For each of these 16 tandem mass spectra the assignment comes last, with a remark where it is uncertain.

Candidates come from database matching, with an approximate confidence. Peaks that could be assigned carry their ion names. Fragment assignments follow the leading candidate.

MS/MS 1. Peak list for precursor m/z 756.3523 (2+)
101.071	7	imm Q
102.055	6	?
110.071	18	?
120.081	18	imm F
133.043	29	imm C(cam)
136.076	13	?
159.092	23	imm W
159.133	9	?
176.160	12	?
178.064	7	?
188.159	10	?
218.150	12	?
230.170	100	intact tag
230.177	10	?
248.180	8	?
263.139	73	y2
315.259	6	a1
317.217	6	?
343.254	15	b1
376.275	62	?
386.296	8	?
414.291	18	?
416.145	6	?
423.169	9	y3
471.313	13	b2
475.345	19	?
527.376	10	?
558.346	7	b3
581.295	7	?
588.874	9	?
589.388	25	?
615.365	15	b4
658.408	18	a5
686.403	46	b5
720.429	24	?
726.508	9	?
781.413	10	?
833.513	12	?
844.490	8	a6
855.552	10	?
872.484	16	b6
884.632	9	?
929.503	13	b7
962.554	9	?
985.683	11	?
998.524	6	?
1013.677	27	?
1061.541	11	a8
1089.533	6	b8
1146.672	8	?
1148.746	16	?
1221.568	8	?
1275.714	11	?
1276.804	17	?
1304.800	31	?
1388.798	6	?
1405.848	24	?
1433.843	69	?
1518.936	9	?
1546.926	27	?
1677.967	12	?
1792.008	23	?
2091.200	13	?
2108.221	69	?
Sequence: [TMT6plex]-LQSGAWGC[Carbamidomethyl]C[Carbamidomethyl]PF [0.99]
Monoisotopic mass: 1510.6900 Da; Mass error: +0.0 ppm; Order taken from the database: P10-F11

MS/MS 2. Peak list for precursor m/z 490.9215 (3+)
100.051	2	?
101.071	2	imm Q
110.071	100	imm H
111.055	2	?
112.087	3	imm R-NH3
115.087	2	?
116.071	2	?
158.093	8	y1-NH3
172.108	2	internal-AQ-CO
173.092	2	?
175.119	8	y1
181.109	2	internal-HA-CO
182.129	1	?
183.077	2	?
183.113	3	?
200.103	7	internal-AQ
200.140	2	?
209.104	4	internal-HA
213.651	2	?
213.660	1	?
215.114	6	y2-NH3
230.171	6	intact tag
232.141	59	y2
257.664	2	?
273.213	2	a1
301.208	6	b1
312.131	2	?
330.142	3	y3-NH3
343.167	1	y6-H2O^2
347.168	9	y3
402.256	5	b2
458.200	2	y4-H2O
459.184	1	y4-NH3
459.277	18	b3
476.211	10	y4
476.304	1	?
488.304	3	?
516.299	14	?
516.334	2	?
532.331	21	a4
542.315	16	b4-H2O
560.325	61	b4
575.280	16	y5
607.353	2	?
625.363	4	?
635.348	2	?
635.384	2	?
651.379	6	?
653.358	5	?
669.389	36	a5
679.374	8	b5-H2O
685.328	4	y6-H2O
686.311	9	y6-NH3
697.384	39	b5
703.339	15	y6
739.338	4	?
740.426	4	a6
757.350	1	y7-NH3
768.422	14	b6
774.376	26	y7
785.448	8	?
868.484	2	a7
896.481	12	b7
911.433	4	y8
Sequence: [TMT6plex]-ATGTHAQVEDGR [0.99]
Monoisotopic mass: 1469.7426 Da; Mass error: +0.1 ppm; Order taken from the database: none

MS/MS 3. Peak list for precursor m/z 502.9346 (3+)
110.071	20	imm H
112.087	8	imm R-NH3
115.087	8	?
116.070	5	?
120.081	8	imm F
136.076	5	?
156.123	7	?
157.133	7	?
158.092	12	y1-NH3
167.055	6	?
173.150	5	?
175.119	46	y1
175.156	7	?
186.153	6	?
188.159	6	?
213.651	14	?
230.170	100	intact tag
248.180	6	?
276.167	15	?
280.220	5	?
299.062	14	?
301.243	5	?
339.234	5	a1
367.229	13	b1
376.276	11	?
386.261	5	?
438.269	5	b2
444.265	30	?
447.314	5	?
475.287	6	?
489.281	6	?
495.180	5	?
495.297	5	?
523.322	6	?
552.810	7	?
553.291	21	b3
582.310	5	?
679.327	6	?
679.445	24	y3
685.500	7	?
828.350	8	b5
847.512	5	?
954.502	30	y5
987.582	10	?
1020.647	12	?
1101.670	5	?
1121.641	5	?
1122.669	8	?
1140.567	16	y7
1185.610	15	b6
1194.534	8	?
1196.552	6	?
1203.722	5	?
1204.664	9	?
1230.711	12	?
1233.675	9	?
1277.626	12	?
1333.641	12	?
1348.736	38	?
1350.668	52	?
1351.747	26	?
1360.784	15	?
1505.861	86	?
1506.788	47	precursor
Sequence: [TMT6plex]-HADC[Carbamidomethyl]DK[TMT6plex]FR [0.98]
Monoisotopic mass: 1505.7815 Da; Mass error: +0.3 ppm; Order taken from the database: C4-D5

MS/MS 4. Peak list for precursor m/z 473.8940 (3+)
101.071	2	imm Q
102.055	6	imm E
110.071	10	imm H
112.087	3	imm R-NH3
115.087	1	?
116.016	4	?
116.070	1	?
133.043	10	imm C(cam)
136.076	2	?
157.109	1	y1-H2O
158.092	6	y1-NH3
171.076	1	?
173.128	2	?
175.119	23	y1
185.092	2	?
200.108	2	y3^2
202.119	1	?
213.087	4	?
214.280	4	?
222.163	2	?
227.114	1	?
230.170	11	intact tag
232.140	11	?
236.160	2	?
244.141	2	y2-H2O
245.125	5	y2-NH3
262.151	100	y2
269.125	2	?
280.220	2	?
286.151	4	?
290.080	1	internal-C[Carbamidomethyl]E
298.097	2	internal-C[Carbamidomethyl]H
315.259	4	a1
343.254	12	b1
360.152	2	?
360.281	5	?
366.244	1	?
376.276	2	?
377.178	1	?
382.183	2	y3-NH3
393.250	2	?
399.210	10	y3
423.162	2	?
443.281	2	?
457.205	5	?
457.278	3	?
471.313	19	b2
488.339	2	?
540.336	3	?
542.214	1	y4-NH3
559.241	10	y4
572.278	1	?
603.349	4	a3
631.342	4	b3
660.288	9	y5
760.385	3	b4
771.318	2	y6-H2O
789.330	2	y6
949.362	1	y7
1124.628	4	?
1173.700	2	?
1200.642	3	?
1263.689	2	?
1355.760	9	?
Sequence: [TMT6plex]-LQC[Carbamidomethyl]ETC[Carbamidomethyl]HSR [0.99]
Monoisotopic mass: 1418.6598 Da; Mass error: +0.3 ppm; Order taken from the database: none

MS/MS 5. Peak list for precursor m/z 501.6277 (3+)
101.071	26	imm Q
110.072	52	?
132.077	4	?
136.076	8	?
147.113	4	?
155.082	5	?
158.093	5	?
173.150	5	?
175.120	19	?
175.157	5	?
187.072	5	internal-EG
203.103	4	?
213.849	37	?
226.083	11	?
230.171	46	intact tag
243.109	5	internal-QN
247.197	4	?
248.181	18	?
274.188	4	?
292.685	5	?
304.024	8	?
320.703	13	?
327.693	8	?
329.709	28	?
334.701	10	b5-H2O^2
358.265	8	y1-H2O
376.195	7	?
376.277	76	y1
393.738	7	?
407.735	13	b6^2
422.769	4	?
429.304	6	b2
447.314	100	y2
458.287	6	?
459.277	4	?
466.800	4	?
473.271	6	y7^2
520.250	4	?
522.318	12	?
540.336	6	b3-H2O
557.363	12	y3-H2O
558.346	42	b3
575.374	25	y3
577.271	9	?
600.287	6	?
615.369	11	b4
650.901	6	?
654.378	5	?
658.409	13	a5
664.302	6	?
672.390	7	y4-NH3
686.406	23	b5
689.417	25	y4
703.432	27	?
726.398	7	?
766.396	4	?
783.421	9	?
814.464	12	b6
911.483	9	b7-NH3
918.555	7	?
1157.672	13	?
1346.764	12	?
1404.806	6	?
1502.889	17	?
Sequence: K[TMT6plex]AEGAQNQAK[TMT6plex] [0.70] / [TMT6plex]-KAEGAQNQAK[TMT6plex] [0.30]
Too few site-determining ions to place the modification firmly.

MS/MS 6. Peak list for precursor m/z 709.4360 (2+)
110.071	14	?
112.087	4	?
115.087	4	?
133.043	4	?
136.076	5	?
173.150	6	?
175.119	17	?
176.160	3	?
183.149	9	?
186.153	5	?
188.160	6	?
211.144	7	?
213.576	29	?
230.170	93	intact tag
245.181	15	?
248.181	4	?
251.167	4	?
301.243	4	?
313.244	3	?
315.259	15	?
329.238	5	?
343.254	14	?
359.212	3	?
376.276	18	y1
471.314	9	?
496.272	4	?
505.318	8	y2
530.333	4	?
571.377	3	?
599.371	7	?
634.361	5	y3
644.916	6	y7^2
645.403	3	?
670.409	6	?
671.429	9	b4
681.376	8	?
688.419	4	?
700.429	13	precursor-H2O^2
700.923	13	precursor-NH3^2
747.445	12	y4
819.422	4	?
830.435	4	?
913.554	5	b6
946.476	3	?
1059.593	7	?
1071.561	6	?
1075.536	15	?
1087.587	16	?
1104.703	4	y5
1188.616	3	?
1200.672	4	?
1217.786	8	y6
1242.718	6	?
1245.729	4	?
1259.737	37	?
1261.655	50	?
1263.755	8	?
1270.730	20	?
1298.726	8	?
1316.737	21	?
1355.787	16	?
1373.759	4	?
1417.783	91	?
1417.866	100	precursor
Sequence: EALK[TMT6plex]LEEK[TMT6plex] [0.90]
Monoisotopic mass: 1416.8594 Da; Mass error: -1.4 ppm; Order taken from the database: none

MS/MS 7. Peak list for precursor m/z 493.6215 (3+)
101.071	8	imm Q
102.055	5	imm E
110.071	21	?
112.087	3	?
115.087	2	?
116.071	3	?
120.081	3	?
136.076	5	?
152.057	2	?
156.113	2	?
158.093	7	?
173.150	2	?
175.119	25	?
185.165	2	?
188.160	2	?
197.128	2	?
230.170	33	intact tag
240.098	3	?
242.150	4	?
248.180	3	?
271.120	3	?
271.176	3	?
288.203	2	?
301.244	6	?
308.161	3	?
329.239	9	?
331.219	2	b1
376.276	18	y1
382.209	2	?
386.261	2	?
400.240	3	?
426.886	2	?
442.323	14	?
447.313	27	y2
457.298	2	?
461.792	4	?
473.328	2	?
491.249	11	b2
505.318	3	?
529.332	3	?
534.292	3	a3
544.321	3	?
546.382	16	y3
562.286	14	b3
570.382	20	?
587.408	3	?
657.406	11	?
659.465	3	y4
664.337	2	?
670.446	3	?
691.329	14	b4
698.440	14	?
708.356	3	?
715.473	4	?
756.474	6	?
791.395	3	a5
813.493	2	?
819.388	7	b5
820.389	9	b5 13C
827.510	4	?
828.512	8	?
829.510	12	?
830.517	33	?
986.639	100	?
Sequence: [TMT6plex]-TC[Carbamidomethyl]AEQIVAK[TMT6plex] at M+1 [0.99]
Monoisotopic mass: 1476.8376 Da; Order taken from the database: none

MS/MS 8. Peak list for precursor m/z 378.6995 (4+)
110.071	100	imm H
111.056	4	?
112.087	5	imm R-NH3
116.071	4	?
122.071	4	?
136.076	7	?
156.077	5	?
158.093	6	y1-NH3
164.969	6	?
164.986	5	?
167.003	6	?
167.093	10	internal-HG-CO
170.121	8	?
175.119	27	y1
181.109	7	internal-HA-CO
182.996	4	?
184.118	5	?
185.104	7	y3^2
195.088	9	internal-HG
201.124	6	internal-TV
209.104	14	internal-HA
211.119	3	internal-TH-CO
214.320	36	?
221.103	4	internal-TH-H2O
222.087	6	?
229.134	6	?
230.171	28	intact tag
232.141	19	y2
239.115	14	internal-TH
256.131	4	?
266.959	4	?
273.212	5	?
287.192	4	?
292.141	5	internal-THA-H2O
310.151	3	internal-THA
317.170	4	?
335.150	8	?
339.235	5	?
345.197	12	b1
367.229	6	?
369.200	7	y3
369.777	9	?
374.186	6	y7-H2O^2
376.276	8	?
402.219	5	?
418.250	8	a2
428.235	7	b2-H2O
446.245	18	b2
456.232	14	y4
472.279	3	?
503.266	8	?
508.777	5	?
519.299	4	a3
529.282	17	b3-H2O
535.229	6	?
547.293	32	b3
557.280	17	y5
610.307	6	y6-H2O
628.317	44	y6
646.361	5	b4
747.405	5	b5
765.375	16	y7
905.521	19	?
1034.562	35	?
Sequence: [TMT6plex]-DTTVTHATSHGR [0.99]
Monoisotopic mass: 1510.7691 Da; Mass error: -0.1 ppm; Order taken from the database: none

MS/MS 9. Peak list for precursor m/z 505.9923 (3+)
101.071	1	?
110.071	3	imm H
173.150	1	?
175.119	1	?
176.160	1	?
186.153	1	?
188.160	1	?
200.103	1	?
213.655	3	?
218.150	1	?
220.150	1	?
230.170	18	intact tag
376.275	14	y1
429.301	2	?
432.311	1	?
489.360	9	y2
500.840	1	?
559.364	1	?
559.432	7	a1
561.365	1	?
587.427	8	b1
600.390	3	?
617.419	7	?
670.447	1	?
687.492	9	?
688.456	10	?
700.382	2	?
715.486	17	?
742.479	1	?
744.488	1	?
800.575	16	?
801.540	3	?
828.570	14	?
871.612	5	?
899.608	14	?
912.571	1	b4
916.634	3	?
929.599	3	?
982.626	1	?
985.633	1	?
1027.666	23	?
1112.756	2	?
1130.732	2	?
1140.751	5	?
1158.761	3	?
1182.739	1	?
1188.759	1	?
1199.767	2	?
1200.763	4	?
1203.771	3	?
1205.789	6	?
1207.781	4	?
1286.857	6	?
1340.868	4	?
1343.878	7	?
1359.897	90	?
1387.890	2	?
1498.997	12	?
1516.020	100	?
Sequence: [TMT6plex]-K[TMT6plex]TSHNLK[TMT6plex] at M+1 [0.35] / QK[TMT6plex]GIQSLGVK[TMT6plex] [0.25]
More than one sequence is compatible with the scan.

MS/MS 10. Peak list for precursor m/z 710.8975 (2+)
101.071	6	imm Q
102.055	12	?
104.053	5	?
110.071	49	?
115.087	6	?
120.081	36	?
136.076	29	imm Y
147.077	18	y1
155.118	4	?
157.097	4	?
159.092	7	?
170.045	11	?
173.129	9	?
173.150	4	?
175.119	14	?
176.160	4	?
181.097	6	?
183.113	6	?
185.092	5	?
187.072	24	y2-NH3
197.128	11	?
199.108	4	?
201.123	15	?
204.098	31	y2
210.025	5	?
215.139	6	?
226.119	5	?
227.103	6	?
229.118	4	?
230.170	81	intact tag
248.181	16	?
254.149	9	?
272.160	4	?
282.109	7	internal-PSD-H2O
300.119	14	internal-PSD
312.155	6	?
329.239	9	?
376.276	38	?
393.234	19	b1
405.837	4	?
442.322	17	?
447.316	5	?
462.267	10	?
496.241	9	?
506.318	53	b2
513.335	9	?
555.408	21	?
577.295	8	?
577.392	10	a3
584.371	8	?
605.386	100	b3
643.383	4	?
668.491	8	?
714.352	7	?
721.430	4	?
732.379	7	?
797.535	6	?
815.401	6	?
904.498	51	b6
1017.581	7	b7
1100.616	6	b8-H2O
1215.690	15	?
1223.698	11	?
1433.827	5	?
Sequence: [TMT6plex]-YLVPSDLTVGQ [0.99]
Monoisotopic mass: 1419.7812 Da; Mass error: -0.6 ppm; Order taken from the database: P4-D6, T8-V9

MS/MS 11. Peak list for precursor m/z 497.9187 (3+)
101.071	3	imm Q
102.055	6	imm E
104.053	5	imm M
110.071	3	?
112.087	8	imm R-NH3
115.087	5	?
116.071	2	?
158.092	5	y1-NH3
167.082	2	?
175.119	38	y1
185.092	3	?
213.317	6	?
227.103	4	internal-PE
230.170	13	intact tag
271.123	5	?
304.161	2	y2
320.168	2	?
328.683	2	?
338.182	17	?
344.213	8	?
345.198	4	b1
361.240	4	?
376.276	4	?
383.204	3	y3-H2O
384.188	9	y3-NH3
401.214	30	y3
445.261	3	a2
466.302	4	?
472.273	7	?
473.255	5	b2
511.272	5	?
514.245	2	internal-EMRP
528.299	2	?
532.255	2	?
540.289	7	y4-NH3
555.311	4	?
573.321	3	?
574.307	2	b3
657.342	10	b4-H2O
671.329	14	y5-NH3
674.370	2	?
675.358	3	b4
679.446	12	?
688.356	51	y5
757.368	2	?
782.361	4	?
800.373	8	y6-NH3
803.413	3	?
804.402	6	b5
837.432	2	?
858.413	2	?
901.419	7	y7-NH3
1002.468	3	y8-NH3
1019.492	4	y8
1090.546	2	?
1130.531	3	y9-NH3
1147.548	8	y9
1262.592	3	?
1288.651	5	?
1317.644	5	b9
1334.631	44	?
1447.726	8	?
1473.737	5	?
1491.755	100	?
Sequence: [TMT6plex]-N[Deamidated]QTTEMRPER [0.95]
Monoisotopic mass: 1490.7350 Da; Mass error: -0.5 ppm; Order taken from the database: M6-R7

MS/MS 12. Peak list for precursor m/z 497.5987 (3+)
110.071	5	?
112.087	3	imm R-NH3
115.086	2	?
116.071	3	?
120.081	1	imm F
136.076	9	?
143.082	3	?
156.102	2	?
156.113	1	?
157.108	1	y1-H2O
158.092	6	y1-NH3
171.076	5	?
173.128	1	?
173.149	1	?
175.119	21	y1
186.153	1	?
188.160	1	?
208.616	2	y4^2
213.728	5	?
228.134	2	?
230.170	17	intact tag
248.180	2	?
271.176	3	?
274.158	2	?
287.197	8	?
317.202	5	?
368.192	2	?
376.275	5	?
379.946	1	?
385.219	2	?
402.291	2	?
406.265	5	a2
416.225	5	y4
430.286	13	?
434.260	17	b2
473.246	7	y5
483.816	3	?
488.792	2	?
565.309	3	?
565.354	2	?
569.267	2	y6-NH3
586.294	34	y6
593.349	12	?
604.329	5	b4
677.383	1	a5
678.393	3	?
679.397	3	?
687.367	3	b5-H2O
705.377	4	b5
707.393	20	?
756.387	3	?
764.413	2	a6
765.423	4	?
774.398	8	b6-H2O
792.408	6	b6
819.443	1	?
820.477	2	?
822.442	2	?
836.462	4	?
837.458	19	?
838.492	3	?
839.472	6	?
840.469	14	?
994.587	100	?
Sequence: [TMT6plex]-GFP[Oxidation]GTSLP[Oxidation]GPSGR [0.75]

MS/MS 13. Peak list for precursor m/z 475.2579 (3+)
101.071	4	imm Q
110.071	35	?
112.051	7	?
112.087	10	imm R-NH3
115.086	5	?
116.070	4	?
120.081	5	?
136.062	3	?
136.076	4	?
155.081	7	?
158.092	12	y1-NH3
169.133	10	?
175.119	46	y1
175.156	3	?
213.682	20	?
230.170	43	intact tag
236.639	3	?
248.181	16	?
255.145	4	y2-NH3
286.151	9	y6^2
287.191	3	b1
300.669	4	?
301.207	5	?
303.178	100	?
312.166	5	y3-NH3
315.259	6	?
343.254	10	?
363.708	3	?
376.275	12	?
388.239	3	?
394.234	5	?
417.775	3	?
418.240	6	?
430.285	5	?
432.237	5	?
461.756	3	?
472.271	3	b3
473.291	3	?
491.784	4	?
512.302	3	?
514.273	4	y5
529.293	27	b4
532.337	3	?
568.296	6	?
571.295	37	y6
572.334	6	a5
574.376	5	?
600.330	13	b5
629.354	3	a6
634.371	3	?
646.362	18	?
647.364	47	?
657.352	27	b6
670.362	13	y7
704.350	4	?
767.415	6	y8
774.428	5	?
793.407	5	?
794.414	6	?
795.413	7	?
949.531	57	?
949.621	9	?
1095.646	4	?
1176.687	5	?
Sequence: [TMT6plex]-GQGGAGPVGGQGPR [0.99]
Monoisotopic mass: 1422.7531 Da; Mass error: -0.8 ppm; Order taken from the database: Q2-G3, G10-P13

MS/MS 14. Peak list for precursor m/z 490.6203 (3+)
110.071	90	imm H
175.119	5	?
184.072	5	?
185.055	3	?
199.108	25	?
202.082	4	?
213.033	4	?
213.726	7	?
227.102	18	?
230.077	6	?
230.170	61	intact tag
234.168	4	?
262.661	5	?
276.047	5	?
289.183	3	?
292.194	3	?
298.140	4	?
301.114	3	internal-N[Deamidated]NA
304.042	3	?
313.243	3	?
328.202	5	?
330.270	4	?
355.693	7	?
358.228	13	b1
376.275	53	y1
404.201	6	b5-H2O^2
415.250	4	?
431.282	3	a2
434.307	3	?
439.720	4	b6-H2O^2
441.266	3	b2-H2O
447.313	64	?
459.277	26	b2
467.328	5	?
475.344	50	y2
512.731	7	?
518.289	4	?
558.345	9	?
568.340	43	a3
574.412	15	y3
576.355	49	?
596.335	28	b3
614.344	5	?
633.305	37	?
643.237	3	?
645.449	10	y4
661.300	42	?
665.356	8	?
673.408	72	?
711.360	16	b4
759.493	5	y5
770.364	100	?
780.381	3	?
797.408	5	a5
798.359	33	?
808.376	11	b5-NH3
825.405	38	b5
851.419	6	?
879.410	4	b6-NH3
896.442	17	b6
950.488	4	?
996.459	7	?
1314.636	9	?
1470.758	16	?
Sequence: [TMT6plex]-QTHN[Deamidated]NAVVK[TMT6plex] [0.95]
Monoisotopic mass: 1468.8404 Da; Mass error: -0.9 ppm; Order taken from the database: none

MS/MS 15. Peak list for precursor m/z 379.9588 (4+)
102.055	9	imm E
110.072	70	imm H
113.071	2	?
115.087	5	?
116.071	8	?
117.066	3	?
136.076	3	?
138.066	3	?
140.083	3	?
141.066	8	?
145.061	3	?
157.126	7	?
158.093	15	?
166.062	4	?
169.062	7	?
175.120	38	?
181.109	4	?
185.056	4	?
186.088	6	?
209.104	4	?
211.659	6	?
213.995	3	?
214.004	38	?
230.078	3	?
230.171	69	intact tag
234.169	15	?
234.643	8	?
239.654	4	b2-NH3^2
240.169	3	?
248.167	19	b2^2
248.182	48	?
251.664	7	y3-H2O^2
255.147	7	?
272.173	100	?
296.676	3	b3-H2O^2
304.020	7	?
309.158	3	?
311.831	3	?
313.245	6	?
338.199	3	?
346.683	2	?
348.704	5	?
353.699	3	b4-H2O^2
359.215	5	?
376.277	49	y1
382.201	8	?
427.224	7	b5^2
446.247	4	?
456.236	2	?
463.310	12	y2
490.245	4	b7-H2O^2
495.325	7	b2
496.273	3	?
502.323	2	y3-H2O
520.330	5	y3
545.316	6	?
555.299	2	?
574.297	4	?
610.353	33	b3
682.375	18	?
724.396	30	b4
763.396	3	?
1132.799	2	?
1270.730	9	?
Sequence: K[TMT6plex]HDNEGSGSK[TMT6plex] [0.75] / [TMT6plex]-KHDNEGSGSK[TMT6plex] [0.15]
Too few site-determining ions to place the modification firmly.

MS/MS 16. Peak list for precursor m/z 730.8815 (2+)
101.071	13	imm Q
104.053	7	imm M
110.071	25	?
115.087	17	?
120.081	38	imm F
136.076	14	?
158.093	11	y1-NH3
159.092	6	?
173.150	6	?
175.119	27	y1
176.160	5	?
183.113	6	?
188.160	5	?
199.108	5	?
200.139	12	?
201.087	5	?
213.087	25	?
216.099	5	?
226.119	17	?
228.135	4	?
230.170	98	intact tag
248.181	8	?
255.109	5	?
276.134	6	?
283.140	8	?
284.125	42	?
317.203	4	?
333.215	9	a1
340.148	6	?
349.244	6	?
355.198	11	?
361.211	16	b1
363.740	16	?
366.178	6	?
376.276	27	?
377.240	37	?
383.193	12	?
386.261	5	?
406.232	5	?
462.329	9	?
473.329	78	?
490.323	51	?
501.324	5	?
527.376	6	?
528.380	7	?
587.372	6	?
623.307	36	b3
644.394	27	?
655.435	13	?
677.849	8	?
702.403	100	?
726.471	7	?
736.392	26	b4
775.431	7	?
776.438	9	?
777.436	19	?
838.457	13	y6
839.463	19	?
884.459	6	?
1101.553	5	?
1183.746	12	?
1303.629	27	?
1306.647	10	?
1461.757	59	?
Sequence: [TMT6plex]-MFDLFQQFR [0.45]

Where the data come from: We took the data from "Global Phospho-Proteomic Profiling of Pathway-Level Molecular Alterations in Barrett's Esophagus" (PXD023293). This one is from Homo sapiens. Enzyme used for proteolysis: trypsin. MS/MS acquired on Q Exactive HF-X. These are deconvoluted peaks, so an ion of higher charge, the precursor included, can appear at its 1+ m/z.